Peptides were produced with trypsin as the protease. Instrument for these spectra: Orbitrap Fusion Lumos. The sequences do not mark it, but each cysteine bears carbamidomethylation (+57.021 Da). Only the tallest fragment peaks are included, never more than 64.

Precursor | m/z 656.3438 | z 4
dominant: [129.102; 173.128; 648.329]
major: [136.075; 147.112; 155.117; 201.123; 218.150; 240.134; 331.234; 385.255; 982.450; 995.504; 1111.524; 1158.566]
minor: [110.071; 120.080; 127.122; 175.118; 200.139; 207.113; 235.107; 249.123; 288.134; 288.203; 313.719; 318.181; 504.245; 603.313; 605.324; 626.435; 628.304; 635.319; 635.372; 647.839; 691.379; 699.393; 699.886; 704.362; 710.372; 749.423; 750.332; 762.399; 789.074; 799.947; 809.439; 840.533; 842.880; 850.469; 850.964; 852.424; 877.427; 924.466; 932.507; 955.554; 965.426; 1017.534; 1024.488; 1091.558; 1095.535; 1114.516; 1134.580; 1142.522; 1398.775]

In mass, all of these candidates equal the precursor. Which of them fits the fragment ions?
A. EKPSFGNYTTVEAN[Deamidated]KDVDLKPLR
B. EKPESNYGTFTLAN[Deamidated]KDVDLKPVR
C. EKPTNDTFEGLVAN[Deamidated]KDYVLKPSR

Final answer: A, EKPSFGNYTTVEAN[Deamidated]KDVDLKPLR. Matches among the b and y ions: 17 for A, 3 for B and 3 for C.

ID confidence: fairly high
Matched peaks:
175.118 y1
288.203 y2
385.255 y3
626.435 y5
313.719 y5++
840.533 y7
955.554 y8
635.372 y11++
1398.775 y12
699.886 y12++
749.423 y13++
799.947 y14++
850.469 y15++
1017.534 y18++
1134.580 y20++
789.074 y21+++
1024.488 b9
691.379 y12-NH3++
240.134 b2-H2O
628.304 b6-H2O
120.080 immonium F
136.075 immonium Y
850.964 y15++ iso1